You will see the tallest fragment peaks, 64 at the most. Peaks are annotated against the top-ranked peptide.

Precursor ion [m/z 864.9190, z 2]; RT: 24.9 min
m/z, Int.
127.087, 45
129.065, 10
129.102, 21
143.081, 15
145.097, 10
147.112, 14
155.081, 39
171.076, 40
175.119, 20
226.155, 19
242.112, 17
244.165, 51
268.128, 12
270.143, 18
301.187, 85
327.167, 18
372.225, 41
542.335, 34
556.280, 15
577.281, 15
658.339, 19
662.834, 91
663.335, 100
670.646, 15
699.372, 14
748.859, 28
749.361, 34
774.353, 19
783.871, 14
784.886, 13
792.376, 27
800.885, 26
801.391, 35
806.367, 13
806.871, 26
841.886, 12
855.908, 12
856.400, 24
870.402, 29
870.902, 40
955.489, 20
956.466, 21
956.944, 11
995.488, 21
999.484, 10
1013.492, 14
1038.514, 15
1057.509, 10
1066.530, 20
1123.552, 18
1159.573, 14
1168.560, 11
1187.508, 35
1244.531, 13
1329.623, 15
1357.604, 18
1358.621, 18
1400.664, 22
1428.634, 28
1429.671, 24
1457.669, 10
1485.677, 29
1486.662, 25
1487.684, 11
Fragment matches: {"147.112": "y1", "244.165": "y2", "301.187": "y3", "699.372": "y7", "956.466": "y10", "800.885": "y16++", "129.065": "b2", "242.112": "b3", "1428.634": "b15", "1485.677": "b16", "129.102": "y1-H2O", "226.155": "y2-H2O", "792.376": "y16-NH3++", "1457.669": "a16", "855.908": "p-H2O++", "856.400": "p-NH3++", "268.128": "int(P[Oxidation]GP)", "801.391": "y16++ iso1"}
Shortlist:
1. GAP[Oxidation]GNRGFP[Oxidation]GSDGLP[Oxidation]GPK, 40%

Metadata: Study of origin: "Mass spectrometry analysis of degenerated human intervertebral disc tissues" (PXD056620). The sample under study is from Homo sapiens. Proteins were proteolysed with trypsin. MS instrument: Q Exactive HF | fragmentation: HCD.